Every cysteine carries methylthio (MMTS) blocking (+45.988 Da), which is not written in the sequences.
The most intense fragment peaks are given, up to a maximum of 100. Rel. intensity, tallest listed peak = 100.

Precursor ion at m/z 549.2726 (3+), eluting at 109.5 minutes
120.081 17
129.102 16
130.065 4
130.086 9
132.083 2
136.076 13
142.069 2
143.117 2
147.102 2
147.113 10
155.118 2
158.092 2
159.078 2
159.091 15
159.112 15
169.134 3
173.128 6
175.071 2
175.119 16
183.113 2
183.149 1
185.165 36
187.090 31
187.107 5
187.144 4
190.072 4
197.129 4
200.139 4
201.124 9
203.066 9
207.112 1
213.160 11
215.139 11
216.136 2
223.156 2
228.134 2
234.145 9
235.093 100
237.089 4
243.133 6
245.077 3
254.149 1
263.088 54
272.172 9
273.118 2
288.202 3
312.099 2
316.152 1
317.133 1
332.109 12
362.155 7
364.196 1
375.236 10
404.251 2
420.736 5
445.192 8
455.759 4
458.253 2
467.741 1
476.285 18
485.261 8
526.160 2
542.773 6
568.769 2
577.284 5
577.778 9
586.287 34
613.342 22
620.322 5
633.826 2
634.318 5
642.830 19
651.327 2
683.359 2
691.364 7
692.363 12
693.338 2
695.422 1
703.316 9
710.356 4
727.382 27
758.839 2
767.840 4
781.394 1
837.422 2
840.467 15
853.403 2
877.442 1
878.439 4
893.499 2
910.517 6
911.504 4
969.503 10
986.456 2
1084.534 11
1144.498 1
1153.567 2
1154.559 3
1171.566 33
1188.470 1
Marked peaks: 175.12 [y_1]; 288.20 [y_2]; 375.24 [y_3]; 476.29 [y_4]; 613.34 [y_5]; 727.38 [y_6]; 364.20 [y_6^2+]; 840.47 [y_7]; 420.74 [y_7^2+]; 969.50 [y_8]; 485.26 [y_8^2+]; 1084.53 [y_9]; 542.77 [y_9^2+]; 1171.57 [y_10]; 586.29 [y_10^2+]; 642.83 [y_11^2+]; 692.36 [y_12^2+]; 263.09 [b_2]; 362.16 [b_3]; 158.09 [y_1-NH3]; 710.36 [y_6-NH3]; 1153.57 [y_10-H2O]; 577.28 [y_10-H2O^2+]; 577.78 [y_10-NH3^2+]; 633.83 [y_11-H2O^2+]; 634.32 [y_11-NH3^2+]; 683.36 [y_12-H2O^2+]; 245.08 [b_2-H2O]; 235.09 [a_2]; 173.13 [IS-CO internal]; 175.07 [SD-CO internal]; 183.11 [IS-H2O internal]; 185.17 [LV-CO internal]; 200.14 [LN-CO internal]; 201.12 [IS internal]; 203.07 [SD internal]; 213.16 [LV internal]; 215.14 [EL-CO internal]; 228.13 [LN internal]; 243.13 [EL internal]; 316.15 [ISD internal]; 332.11 [SDE internal]; 445.19 [ISDE internal]
Assignment: CLVISDELNHTSIR, confident, 99%
Elemental formula: C68H116N20O23S2 | Error: -0.2 ppm | Source protein: Serine palmitoyltransferase 2 (LCB2, P40970) | Location: 241-254 | Taxon: Saccharomyces cerevisiae | Precursor neutral mass: 1644.796 Da | Order not shown by the fragments: C1-L2

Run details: Species: Saccharomyces cerevisiae. Yeast grown in YPD to mid-log phase and lysed by cryogrinding with NEM. Lysate was native or urea-denatured, then pulled down with OtUBD or control resin and eluted with glycine pH 2.5. Proteins were MMTS-alkylated, trypsin-digested and analysed by LC-MS/MS on a Q Exactive. Recorded for this sample: material: whole cell lysate, affinity pulldown eluate; medium: YPD; time: mid-exponential phase. Digestion was done with trypsin. The instrument was Q Exactive.